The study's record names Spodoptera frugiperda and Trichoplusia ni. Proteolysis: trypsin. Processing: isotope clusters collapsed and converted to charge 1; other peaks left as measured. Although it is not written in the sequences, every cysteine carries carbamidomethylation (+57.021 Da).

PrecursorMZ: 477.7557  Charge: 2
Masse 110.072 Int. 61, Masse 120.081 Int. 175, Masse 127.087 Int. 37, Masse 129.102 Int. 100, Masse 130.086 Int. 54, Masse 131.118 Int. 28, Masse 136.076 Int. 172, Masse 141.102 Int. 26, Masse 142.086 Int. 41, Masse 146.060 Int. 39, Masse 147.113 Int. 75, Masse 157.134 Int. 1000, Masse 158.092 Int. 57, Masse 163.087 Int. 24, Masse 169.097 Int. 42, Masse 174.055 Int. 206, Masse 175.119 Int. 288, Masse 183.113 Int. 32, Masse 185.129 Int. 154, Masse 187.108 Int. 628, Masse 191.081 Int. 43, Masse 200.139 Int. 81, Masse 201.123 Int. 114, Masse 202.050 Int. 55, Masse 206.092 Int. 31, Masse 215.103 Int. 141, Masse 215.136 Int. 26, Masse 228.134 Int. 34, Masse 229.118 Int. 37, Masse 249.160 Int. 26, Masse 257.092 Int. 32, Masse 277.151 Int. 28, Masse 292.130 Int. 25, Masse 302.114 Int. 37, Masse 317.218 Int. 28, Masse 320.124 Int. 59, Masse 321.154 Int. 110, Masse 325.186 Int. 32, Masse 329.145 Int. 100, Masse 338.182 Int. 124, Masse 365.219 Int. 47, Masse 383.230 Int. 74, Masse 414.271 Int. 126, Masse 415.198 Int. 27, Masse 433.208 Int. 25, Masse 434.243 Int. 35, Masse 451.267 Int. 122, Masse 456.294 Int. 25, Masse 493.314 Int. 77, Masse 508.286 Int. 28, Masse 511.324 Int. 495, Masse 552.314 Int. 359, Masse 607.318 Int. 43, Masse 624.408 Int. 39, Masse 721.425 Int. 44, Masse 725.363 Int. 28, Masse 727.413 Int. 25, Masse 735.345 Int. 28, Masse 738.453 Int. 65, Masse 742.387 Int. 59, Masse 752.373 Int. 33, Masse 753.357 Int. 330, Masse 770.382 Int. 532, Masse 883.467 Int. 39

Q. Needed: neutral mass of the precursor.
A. The expression (m/z − 1.00728) × 2 evaluates to 953.497 Da.

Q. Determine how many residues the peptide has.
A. The peptide is 7 residues long.

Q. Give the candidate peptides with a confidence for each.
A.
1. AIW[+31.9898]TLYR, fairly high

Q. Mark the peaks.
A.
- 136.076: Imm-Y
- 157.134: a2
- 158.092: y1-NH3
- 175.119: y1
- 185.129: b2
- 292.130: int W[+31.9898]T-CO
- 302.114: int W[+31.9898]T-H2O
- 320.124: int W[+31.9898]T
- 321.154: y2-NH3
- 338.182: y2
- 415.198: int IW[+31.9898]T-H2O
- 433.208: int IW[+31.9898]T
- 434.243: y3-NH3
- 451.267: y3
- 552.314: y4
- 752.373: y5-H2O
- 753.357: y5-NH3
- 770.382: y5
- 883.467: y6

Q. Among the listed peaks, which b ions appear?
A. b2.

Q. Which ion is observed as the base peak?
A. You are looking at a2 at m/z 157.134, which corresponds to the first 2 residues (AI), charge 1+, minus CO.

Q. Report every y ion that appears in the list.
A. y1, y2, y3, y4, y5 and y6.